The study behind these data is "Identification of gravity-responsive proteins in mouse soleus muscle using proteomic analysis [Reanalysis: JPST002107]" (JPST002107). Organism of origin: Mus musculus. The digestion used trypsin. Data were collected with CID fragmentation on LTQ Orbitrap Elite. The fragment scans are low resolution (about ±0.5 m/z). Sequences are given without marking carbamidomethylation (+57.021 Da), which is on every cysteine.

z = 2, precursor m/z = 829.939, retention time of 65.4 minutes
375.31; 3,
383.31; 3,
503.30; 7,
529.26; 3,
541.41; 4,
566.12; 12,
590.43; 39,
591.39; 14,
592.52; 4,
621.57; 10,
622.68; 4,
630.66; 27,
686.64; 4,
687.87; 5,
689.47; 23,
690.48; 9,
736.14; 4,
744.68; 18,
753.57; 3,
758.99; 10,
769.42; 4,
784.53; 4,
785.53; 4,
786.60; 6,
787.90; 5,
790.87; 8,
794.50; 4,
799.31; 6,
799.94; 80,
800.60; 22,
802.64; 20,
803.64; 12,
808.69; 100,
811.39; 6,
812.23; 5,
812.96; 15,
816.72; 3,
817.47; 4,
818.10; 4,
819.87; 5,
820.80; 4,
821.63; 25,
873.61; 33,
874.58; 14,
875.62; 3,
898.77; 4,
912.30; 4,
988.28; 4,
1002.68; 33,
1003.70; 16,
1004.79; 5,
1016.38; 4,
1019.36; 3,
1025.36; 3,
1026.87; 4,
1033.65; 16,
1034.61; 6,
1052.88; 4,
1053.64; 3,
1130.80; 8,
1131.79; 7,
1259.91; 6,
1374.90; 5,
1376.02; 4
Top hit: (carb)-QLDEKEALVSQLSR (85%)
Mods: carbamylation on the N-terminus
Bond coverage: 11 of 13
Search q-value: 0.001
Organism: Mus musculus
Fragment assignments:
- 375.31: y3
- 383.31: b3-NH3
- 503.30: y4
- 529.26: b4
- 566.12: y10(2+)
- 590.43: y5
- 591.39: y5 M+1
- 621.57: y11-H2O(2+)
- 630.66: y11(2+)
- 689.47: y6
- 690.48: y6 M+1
- 744.68: y13(2+)
- 769.42: b6-NH3
- 784.53: y7-H2O
- 802.64: y7
- 803.64: y7 M+1
- 873.61: y8
- 874.58: y8 M+1
- 1002.68: y9
- 1003.70: y9 M+1
- 1130.80: y10
- 1259.91: y11
- 1374.90: y12
- 1376.02: y12 M+1